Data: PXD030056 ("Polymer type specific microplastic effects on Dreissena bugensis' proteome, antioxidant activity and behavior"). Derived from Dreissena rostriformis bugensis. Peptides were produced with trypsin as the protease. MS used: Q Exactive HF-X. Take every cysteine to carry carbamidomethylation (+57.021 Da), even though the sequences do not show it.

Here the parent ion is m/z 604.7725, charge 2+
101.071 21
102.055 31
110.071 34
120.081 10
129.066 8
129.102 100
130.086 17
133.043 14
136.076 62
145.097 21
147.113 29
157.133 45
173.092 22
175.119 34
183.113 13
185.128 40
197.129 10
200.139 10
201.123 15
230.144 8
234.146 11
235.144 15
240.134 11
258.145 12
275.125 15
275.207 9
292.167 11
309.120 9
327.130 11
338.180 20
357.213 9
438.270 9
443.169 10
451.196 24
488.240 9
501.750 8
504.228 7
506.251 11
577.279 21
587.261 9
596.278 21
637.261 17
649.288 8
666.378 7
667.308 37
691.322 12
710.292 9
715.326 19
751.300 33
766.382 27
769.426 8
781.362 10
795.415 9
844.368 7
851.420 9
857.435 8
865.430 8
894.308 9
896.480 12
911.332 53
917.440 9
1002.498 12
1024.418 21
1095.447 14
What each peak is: {"y1": 147.113, "y2": 234.146, "y4": 451.196, "y6": 637.261, "y7": 751.300, "y8": 911.332, "y9": 1024.418, "y10": 1095.447, "b2": 185.128, "y1-H2O": 129.102, "y1-NH3": 130.086, "y8-NH3": 894.308, "a2": 157.133, "imm. E": 102.055, "imm. C(cam)": 133.043}
Candidate sequences:
#1 IAICNGECGSK [0.95]
Modified residues: only the fixed ones
Formula: C47H81N15O18S2
Monoisotopic mass: 1207.5325 Da
Bonds covered: 8 of 10
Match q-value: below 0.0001
Observed mass: 1207.530 Da
Order not fixed by the main ion series: G6-E7, C8-G9